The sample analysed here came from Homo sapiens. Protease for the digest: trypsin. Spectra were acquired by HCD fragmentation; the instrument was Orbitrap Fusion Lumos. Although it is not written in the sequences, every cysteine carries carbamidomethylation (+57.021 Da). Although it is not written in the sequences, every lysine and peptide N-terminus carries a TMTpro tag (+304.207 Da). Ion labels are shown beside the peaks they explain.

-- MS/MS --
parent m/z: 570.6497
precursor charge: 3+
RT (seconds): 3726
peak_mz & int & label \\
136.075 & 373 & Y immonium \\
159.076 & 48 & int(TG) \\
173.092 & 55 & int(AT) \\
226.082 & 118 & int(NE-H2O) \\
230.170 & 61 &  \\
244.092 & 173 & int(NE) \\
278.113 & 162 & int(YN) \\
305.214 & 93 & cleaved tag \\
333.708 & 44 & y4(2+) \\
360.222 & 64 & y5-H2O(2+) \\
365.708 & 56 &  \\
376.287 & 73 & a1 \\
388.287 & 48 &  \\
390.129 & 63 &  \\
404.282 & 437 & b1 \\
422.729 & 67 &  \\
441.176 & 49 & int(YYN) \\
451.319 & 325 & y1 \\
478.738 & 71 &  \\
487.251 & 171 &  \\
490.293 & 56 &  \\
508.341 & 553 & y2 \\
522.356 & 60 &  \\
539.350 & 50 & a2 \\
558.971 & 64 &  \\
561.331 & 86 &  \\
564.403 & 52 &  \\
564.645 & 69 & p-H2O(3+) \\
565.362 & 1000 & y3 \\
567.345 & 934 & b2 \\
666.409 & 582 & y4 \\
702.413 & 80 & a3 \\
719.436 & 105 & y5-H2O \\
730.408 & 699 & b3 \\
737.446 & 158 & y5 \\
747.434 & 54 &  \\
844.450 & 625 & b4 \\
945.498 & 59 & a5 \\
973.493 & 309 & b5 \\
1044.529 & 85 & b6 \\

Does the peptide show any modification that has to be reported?
No, none.

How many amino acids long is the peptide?
Residues: 10.

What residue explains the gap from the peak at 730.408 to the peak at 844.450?
Observed difference: 114.042. Matching residue: asparagine (N). Residue mass: 114.043.

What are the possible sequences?
VYYNEATGGK, probability 99%